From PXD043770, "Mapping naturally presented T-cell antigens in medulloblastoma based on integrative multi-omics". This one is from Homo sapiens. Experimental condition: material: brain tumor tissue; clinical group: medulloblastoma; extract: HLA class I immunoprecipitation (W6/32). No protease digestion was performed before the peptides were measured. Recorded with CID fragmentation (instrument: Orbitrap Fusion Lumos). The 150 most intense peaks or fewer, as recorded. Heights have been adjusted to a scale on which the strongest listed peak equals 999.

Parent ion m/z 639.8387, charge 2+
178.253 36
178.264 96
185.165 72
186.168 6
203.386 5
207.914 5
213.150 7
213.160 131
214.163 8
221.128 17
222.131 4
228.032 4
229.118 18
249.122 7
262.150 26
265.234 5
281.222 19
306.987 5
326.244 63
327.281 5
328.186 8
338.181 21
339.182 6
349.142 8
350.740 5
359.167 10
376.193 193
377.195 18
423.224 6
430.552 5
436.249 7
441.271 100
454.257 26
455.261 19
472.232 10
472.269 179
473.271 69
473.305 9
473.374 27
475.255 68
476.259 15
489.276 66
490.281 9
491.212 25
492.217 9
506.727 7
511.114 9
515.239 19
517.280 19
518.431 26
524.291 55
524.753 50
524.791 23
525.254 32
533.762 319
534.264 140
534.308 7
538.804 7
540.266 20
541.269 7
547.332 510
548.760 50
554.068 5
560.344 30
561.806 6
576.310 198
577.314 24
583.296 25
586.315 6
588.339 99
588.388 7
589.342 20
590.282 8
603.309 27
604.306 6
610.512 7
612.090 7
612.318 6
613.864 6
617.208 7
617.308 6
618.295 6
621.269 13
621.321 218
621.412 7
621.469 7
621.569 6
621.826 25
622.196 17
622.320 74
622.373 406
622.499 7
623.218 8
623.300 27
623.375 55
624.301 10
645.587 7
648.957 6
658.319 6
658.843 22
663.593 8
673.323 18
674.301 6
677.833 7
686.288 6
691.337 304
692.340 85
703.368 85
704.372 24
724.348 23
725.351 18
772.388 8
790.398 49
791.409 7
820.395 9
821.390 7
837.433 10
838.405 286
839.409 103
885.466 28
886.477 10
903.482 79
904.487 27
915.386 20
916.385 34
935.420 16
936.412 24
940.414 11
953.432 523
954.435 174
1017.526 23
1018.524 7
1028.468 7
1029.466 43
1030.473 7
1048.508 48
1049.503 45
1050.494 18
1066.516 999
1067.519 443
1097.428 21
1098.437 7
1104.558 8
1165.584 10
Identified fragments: y2 +SR = 262.150; y3 +N = 376.193; y4 +I = 489.276; y5 +S = 576.310; y6 +D = 691.337; y7 +F = 838.405; y8 +D = 953.432; y9 +I = 1066.516; y9^2+ = 533.762; y10 +V = 1165.584; y10^2+ = 583.296; b2 +IV = 213.160; b3 +I = 326.244; b4 +D = 441.271; b5 +F = 588.339; b6 +D = 703.368; b7 +S = 790.398; b8 +I = 903.482; b9 +N = 1017.526; b10 +S = 1104.558; y3-NH3 = 359.167; y6-H2O = 673.323; y7-H2O = 820.395; y8-H2O = 935.420; y8-NH3 = 936.412; y9-H2O = 1048.508; y9-H2O^2+ = 524.753; b7-H2O = 772.388; b8-H2O = 885.466; a2 = 185.165; a5 = 560.344; internal-ID = 229.118; internal-VID = 328.186; internal-VIDF = 475.255; internal-IDFD = 491.212; a2 iso1 = 186.168; b2 iso1 = 214.163; y3 iso1 = 377.195; internal-VIDF iso1 = 476.259; y4 iso1 = 490.281; internal-IDFD iso1 = 492.217; y9-H2O^2+ iso1 = 525.254; y9^2+ iso1 = 534.264; y5 iso1 = 577.314; b5 iso1 = 589.342; y6 iso1 = 692.340; b6 iso1 = 704.372; y7 iso1 = 839.409; b8-H2O iso1 = 886.477; b8 iso1 = 904.487; y8 iso1 = 954.435; b9 iso1 = 1018.524; y9-H2O iso1 = 1049.503; y9 iso1 = 1067.519
Ranking: {"IVIDFDSINSR": 0.99}
Error: +1.0 ppm; Share of listed intensity explained: 66%; Bond coverage: 10 of 10; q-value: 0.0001; Species: Homo sapiens; Stretches of unproven order: none